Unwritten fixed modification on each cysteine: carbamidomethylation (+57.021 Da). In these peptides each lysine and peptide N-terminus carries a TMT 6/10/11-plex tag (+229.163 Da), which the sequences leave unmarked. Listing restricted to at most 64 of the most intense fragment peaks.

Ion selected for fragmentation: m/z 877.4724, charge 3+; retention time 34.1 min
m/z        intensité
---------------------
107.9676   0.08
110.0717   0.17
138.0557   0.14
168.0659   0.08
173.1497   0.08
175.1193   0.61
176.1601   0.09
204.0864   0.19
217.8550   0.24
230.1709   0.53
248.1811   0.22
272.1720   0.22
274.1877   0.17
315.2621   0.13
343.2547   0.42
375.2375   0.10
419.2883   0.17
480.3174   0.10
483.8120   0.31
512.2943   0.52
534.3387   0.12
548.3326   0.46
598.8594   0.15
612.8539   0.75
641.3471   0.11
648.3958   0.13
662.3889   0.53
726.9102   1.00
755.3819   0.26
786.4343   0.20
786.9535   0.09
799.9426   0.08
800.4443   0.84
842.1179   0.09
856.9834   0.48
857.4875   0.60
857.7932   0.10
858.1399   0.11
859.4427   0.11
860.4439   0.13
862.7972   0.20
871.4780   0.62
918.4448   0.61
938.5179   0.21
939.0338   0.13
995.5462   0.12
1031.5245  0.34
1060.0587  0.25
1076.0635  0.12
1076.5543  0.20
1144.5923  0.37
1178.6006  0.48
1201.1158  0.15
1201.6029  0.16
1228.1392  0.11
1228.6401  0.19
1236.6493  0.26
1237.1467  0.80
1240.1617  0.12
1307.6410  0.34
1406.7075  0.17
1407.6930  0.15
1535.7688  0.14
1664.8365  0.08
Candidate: LHKEEEVEFLYNEHTVR (99%)
Mass error: +1.8 ppm; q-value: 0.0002; Protein match: Isoleucine--tRNA ligase, cytoplasmic (Iars1, F1LS86); Position in protein: 670-686; Precursor neutral mass: 2629.395 Da
Labelled peaks: 110.07 (imm. H); 175.12 (y_1); 230.17 (whole tag); 274.19 (y_2); 315.26 (a_1); 343.25 (b_1); 375.24 (y_3); 419.29 (b_3(2+)); 480.32 (b_2); 483.81 (b_4(2+)); 512.29 (y_4); 548.33 (b_5(2+)); 612.85 (b_6(2+)); 662.39 (b_7(2+)); 726.91 (b_8(2+)); 755.38 (y_6); 800.44 (b_9(2+)); 856.98 (b_10(2+)); 857.49 (b_10(2+)+i); 918.44 (y_7); 938.52 (b_11(2+)); 995.55 (b_12(2+)); 1031.52 (y_8); 1060.06 (b_13(2+)); 1178.60 (y_9); 1228.64 (b_16(2+)); 1307.64 (y_10); 1406.71 (y_11)

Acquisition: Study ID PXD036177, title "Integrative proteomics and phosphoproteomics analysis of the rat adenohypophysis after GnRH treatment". The sample analysed here came from Rattus norvegicus. Sample details: material: adenohypophysis; multiplexed conditions: negative control and GnRH (gonadorelin) treated. Protease for the digest: trypsin. Spectra were recorded on Q Exactive HF using HCD fragmentation.